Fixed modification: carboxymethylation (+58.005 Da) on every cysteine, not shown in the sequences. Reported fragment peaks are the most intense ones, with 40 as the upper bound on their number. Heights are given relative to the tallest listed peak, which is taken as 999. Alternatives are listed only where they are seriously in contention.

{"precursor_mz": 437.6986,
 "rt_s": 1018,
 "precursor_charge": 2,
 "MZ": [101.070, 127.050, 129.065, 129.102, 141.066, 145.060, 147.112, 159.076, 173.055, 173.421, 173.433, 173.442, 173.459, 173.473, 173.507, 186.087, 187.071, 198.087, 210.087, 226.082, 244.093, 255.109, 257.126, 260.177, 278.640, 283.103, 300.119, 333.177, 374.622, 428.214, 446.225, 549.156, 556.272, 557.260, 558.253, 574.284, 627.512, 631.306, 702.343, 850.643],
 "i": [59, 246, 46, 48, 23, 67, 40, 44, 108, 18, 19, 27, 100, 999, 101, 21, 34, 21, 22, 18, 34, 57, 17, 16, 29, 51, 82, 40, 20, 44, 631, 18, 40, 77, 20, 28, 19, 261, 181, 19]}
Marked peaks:
147.11	y1 +K
333.18	y3 +GE
446.23	y4 +P(+15.99)
574.28	y5 +Q
631.31	y6 +G
702.34	y7 +A
173.06	b2 +GD
244.09	b3 +A
129.10	y1-H2O
428.21	y4-H2O
556.27	y5-H2O
557.26	y5-NH3
278.64	y5-H2O 2+
226.08	b3-H2O
283.10	b4-H2O
145.06	a2
129.07	internal AG
159.08	internal DA-CO
186.09	internal GQ
187.07	internal DA
257.13	internal AGQ
300.12	internal P(+15.99)GE
101.07	imm Q
Ranking:
1. GDAGQP(+15.99)GEK (fairly high)
Modifications: oxidation on P6 | Molecular formula: C34H55N11O16 | Precursor error: -0.2 ppm | Explained intensity: 53% | Backbone bonds with an ion: 6 of 8 | Protein: Collagen type III alpha 1 chain (COL3A1, A0A8D2BLC3) | Residues: 930-938 | Taxon: Sus scrofa | Observed mass: 873.383 Da | Order not shown by the fragments: G1-D2, G7-E8

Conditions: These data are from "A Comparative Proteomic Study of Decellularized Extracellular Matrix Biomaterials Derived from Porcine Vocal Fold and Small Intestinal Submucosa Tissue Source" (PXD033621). Sample origin: Sus scrofa. Experimental condition: material: vocal fold; treatment: native (not decellularized). The protease here was trypsin. The instrument in this experiment was Orbitrap Fusion.